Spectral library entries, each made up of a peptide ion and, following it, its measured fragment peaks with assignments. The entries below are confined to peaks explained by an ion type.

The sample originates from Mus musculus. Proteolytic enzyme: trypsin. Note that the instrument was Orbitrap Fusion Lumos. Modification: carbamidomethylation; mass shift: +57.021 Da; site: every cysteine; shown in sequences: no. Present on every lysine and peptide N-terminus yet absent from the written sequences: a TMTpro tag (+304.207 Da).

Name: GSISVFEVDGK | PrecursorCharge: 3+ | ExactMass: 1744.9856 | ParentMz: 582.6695
120.080:100 = Imm-F
183.112:7 = int SI-18
201.123:5 = int SI
249.123:9 = int FE-28
277.118:27 = int FE
305.214:30 = intact tag
449.267:26 = b2
451.319:61 = y1
508.341:82 = y2
534.357:6 = a3
562.351:28 = b3
623.368:76 = y3
631.373:96 = b4-18
649.384:91 = b4
720.457:15 = a5
722.436:20 = y4
730.441:45 = b5-18
748.452:95 = b5
851.481:6 = y5
895.520:18 = b6
1024.562:15 = b7
Assignment confidence: almost certain